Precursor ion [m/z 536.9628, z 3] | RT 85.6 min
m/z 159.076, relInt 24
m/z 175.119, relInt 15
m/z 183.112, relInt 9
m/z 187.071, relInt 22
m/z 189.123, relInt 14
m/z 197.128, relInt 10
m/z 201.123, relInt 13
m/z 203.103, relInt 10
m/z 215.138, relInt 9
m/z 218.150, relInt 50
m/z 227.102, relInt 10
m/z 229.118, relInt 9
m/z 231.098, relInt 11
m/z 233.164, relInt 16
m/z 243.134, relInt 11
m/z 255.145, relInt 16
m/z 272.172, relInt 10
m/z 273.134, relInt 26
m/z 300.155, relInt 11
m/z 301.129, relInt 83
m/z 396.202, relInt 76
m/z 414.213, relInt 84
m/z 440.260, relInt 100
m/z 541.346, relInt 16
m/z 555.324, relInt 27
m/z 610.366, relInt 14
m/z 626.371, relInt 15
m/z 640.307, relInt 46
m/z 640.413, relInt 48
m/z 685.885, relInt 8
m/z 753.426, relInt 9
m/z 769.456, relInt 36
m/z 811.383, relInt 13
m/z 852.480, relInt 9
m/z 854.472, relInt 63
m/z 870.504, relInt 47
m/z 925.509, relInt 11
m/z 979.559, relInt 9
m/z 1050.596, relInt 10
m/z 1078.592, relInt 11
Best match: HYIPEVTEVRPVAV (secure, 99%)
Mass error: -0.4 ppm; Explained intensity: 53%; Bonds covered: 8 of 13; Measured neutral mass: 1607.867 Da; Order not fixed by the main ion series: H1-Y2, P4-E5, R10-V12, A13-V14
Peak annotations:
| m/z | ion |
|---|---|
| 189.123 | y2 |
| 541.346 | y5 |
| 640.413 | y6 |
| 769.456 | y7 |
| 870.504 | y8 |
| 301.129 | b2 |
| 414.213 | b3 |
| 640.307 | b5 |
| 396.202 | b3-H2O |
| 273.134 | a2 |
| 183.112 | VT-H2O internal |
| 197.128 | PV internal |
| 201.123 | VT internal |
| 203.103 | TE-CO internal |
| 227.102 | PE internal |
| 229.118 | EV internal |
| 231.098 | TE internal |

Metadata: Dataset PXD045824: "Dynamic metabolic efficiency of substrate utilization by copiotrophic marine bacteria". Species in the dataset: Alteromonas macleodii and Ruegeria pomeroyi DSS-3. Two copiotrophic marine bacteria, Ruegeria pomeroyi DSS-3 and Alteromonas macleodii MIT1002, were grown in batch culture on glucose, acetate, or both at equal carbon equivalents. Growth, uptake, respiration and gene and protein expression were followed through the growth cycle to understand determinants of bacterial growth and carbon use efficiency. Proteomes of biological triplicates were measured by label-free LC-MS/MS. The sample: strain: DSS-3; material: cells; medium: acetate. Proteins were digested with trypsin. The measurements were made on Orbitrap Fusion.